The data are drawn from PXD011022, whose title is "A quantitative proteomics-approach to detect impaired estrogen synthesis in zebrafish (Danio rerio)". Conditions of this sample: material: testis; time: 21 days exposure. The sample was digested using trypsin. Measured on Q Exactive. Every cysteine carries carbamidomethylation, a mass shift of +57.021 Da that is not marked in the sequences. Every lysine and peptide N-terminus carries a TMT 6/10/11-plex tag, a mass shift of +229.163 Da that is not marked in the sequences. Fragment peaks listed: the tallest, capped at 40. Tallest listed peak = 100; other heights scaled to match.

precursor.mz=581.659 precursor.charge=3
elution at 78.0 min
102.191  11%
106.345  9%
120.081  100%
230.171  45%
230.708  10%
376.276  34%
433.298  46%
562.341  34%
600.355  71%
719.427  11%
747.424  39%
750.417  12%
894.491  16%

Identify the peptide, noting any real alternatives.
LQEFFVSTEGK, confident

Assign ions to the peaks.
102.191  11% none
106.345  9% none
120.081  100% immonium F
230.171  45% intact tag
230.708  10% none
376.276  34% y1
433.298  46% y2
562.341  34% y3
600.355  71% b3
719.427  11% a4
747.424  39% b4
750.417  12% y5
894.491  16% b5

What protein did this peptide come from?
5'-deoxynucleotidase HDDC2 (hddc2, Q1LUI2), residues 151 to 161.

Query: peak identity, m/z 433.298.
You are looking at y2 at m/z 433.298, which corresponds to the last 2 residues (GK), charge 1+.

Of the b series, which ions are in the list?
b3, b4 and b5.

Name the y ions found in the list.
y1, y2, y3 and y5.